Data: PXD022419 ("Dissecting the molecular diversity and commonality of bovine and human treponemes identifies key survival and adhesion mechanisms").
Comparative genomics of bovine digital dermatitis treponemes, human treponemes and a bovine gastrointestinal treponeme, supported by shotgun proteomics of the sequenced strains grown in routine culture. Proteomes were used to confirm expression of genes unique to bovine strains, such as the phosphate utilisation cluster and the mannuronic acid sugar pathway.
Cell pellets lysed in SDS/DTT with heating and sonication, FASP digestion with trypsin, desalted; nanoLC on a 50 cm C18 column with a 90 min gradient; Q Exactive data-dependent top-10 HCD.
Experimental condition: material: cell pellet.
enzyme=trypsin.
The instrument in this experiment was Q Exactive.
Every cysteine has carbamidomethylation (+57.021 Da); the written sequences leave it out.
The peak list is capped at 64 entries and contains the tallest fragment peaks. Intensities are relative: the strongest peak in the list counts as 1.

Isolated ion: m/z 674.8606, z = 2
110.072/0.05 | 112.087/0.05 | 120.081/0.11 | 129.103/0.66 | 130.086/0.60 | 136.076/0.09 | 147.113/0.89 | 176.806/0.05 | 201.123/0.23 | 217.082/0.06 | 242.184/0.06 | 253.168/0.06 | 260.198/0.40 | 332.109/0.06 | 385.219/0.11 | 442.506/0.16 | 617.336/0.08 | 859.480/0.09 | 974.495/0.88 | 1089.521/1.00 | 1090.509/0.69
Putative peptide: DLRPYLTDDLK (99%)
Chemical formula: C60H97N15O20
Precursor mass error: +2.4 ppm
Bond coverage: 4 of 10
Source protein: Multiple sugar transport system substrate-binding protein (HMPREF9195_01391, A0AA87NRL8)
Residues: 115-125
Annotation: y1 = 147.113; y2 = 260.198; b3 = 385.219; b8 = 974.495; b9 = 1089.521; y1-H2O = 129.103; y1-NH3 = 130.086; a2 = 201.123; internal-TD = 217.082; internal-TDD = 332.109; imm. R-NH3 = 112.087; imm. Y = 136.076